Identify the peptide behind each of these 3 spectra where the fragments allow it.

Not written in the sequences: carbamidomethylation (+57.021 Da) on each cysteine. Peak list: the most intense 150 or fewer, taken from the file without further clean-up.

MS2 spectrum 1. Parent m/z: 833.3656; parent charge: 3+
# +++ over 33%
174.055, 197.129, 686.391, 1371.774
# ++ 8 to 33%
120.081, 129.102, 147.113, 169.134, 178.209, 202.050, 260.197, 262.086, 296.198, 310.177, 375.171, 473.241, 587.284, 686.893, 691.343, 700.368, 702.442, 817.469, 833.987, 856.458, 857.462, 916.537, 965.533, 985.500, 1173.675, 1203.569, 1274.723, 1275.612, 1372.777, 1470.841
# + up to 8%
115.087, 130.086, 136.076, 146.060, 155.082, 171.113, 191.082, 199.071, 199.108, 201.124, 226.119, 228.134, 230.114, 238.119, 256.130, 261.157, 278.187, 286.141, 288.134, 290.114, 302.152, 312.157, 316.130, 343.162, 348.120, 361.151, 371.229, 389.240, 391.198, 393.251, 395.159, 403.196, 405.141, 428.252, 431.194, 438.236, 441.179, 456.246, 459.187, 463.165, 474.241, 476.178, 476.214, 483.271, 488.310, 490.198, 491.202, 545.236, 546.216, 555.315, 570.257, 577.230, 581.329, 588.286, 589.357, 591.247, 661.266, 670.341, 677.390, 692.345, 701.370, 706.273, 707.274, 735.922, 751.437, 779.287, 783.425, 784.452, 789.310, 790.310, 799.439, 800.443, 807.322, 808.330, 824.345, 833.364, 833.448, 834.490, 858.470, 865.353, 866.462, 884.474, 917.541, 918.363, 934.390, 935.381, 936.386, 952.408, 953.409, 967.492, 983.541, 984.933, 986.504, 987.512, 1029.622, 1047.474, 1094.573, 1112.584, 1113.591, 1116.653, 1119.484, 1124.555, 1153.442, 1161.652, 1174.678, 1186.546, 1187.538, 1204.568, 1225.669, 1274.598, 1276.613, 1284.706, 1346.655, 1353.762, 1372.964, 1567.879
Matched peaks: none made
Putative peptide: no reliable match

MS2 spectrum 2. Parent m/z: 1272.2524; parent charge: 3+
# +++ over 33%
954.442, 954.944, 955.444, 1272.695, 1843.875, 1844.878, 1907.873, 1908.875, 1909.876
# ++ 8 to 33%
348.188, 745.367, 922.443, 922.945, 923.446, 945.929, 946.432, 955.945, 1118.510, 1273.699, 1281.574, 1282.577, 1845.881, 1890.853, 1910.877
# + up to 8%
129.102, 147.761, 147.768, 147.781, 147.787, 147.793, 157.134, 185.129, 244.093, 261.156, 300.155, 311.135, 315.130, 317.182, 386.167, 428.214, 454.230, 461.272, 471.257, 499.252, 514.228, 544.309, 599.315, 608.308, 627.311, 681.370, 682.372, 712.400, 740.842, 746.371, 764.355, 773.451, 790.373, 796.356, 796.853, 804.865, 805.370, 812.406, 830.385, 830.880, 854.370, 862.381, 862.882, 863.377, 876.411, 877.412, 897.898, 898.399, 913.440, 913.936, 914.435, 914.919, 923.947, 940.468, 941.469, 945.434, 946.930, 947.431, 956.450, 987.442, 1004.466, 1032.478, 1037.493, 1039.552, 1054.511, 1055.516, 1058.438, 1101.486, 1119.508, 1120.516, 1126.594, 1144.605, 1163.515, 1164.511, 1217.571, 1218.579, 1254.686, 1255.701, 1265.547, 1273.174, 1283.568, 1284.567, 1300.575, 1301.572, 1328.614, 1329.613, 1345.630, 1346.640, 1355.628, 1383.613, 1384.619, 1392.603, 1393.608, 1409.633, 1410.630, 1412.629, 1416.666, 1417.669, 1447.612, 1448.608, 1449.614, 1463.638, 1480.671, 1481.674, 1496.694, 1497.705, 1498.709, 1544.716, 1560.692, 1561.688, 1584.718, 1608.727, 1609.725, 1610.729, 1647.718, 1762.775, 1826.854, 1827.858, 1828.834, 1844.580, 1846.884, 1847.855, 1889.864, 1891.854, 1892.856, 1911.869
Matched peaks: none made
Putative peptide: not identified

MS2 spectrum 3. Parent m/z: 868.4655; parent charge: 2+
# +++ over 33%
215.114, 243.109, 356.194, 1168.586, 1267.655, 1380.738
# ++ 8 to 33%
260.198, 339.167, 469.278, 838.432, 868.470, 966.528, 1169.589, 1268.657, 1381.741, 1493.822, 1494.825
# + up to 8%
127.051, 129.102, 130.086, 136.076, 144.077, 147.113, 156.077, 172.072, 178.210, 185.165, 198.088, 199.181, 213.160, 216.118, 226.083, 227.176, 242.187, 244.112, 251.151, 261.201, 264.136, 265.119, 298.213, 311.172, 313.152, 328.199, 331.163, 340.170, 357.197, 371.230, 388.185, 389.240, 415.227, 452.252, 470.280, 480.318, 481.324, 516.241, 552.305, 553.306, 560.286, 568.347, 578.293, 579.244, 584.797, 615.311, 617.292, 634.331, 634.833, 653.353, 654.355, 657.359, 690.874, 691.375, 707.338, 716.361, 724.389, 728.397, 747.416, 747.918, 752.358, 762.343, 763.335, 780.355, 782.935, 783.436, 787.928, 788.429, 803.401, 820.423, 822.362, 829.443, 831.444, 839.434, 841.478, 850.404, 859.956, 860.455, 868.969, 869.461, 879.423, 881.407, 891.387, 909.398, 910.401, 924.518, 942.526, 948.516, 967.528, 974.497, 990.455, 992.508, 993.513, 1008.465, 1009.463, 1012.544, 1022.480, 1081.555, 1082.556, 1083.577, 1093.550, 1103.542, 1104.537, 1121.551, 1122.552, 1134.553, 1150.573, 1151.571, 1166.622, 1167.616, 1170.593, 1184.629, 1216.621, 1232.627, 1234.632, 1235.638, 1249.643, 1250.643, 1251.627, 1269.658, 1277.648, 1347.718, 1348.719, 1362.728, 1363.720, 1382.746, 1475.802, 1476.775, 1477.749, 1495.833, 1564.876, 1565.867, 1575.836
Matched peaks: none made
Putative peptide: unidentified

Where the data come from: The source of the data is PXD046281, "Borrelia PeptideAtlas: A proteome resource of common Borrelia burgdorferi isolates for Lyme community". The sample comes from Borreliella burgdorferi. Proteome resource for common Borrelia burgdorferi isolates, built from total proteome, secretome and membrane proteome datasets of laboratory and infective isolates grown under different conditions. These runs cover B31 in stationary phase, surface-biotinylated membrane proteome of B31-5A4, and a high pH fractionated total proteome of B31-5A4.